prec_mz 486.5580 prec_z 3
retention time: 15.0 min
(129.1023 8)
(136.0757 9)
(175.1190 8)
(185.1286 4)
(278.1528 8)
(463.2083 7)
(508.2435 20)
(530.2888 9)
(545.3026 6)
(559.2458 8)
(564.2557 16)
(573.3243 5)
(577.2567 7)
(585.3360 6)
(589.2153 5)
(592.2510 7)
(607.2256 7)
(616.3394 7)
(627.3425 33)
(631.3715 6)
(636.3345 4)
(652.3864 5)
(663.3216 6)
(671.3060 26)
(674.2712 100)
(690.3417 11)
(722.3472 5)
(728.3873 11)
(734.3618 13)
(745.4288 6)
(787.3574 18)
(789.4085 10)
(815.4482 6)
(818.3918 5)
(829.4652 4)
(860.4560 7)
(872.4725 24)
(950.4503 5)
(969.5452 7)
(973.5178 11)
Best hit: TREGN[Deamidated]DLYTEMK
Certainty: probable
Not ruled out: none close
Molecular formula: C60H96N16O24S
Mass error: +1.2 ppm
Backbone bonds with an ion: 5 of 11
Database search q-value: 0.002
Neutral mass: 1456.652 Da
Residues whose order the peaks leave open: T1-N5, T9-E10, M11-K12
Ion assignments: 278.1528 y2; 508.2435 y4; 671.3060 y5; 559.2458 b5; 674.2712 b6; 787.3574 b7; 129.1023 y1-H2O; 136.0757 immonium Y

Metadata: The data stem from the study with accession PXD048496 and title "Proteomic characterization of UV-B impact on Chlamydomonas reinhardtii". The biological source of the sample is Chlamydomonas reinhardtii. Recorded for this sample: material: cells, membrane-enriched pellet; treatment: UV-B; time: 16 h; medium: High Salt Medium. The peptides result from digestion with trypsin. Recorded on Q Exactive HF.